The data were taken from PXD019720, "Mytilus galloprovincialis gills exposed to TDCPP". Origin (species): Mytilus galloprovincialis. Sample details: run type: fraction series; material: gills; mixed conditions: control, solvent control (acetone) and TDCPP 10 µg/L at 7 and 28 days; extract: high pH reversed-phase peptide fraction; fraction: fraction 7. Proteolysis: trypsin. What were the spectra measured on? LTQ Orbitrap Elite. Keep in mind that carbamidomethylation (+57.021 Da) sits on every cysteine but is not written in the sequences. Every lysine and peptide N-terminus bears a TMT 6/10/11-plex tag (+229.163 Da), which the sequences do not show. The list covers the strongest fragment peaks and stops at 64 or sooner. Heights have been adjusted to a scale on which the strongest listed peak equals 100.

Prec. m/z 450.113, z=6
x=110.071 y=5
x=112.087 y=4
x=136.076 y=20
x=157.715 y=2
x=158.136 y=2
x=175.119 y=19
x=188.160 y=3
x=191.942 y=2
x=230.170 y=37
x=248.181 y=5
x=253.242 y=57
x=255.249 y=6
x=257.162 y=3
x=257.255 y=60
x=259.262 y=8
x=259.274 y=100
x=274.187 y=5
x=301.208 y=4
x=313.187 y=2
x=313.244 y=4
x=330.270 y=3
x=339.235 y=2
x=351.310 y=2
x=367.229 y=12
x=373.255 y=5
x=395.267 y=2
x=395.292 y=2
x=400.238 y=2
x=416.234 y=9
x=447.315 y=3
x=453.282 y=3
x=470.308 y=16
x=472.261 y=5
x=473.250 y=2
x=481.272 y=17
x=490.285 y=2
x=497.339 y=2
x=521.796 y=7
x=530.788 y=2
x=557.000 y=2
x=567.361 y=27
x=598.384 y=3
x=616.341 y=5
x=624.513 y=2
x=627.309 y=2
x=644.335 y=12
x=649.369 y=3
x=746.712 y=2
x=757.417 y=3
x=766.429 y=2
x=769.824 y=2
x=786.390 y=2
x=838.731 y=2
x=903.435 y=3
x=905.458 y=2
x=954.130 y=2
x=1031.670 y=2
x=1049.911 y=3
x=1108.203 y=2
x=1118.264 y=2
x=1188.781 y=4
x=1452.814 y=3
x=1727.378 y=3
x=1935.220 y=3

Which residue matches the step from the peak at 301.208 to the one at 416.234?
The step is 115.026; aspartate (D) has residue mass 115.027 and matches it.

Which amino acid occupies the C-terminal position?
Arginine, i.e. R.

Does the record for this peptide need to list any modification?
The answer is no.

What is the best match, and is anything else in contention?
ADGKDDKPTKRPPVVR
Confidence: 99%

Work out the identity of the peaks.
m/z 112.087: immonium R-NH3
m/z 175.119: y1
m/z 230.170: cleaved tag
m/z 257.162: y2-NH3
m/z 274.187: y2
m/z 301.208: b1
m/z 373.255: y3
m/z 416.234: b2
m/z 453.282: y4-NH3
m/z 470.308: y4
m/z 473.250: b3
m/z 530.788: b6^2+
m/z 567.361: y5

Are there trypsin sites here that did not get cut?
Uncut after K4 and K10; total 2.